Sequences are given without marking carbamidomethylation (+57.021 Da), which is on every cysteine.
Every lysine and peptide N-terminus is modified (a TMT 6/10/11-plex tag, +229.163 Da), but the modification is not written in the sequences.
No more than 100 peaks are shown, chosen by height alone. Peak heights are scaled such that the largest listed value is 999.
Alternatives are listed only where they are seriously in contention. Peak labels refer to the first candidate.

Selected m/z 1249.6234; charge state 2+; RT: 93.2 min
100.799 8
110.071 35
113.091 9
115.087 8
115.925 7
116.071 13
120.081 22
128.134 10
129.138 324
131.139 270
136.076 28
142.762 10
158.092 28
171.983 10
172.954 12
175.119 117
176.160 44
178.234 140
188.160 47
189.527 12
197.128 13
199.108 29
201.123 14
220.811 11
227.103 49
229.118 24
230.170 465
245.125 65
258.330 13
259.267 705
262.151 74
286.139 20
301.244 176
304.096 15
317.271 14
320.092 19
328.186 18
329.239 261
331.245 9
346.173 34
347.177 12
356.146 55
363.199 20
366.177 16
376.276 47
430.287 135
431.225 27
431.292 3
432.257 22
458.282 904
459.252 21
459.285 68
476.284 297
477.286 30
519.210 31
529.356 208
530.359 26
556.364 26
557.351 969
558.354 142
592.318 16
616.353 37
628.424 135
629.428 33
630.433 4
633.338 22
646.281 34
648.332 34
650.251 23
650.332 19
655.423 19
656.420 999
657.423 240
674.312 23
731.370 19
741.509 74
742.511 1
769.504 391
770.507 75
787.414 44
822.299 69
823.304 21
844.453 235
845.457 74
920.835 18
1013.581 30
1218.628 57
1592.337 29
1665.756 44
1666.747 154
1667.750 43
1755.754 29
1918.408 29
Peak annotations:
* 175.12 = y1 +R
* 262.15 = y2 +S
* 363.20 = y3 +T
* 476.28 = y4 +I
* 648.33 = y6 +GD
* 329.24 = b1 +V
* 458.28 = b2 +E
* 557.35 = b3 +V
* 656.42 = b4 +V
* 769.50 = b5 +I
* 158.09 = y1-NH3
* 245.13 = y2-NH3
* 346.17 = y3-NH3
* 459.25 = y4-NH3
* 301.24 = a1
* 430.29 = a2
* 529.36 = a3
* 628.42 = a4
* 741.51 = a5
* 199.11 = internal PE-CO
* 201.12 = internal EV-CO
* 227.10 = internal PE
* 229.12 = internal EV
* 286.14 = internal GDI
* 304.10 = internal MGD
* 320.09 = internal M(ox)GD
* 328.19 = internal EVV
* 356.15 = internal PEE
* 519.21 = internal PEEY
* 136.08 = Y immonium
* 230.17 = cleaved tag
* 128.13 = reporter
* 129.14 = reporter
* 131.14 = reporter
* 347.18 = y3-NH3 13C
* 431.29 = a2 13C
* 459.29 = b2 13C
* 477.29 = y4 13C
* 530.36 = a3 13C
* 558.35 = b3 13C
* 629.43 = a4 13C
* 630.43 = a4 13C2
* 657.42 = b4 13C
* 742.51 = a5 13C
* 770.51 = b5 13C
Top hit: VEVVIPEEYM(ox)GDIMGDITSR - possible, 60% or VEVVIPEEYMGDIM(ox)GDITSR - unlikely, 35%
The fragments leave the site open.
Protein: Elongation factor G (fusA, P80868)

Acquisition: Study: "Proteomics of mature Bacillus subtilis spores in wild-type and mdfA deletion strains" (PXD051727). Biological source: Bacillus subtilis PY79. Cleaved with trypsin. Source instrument: Orbitrap Fusion.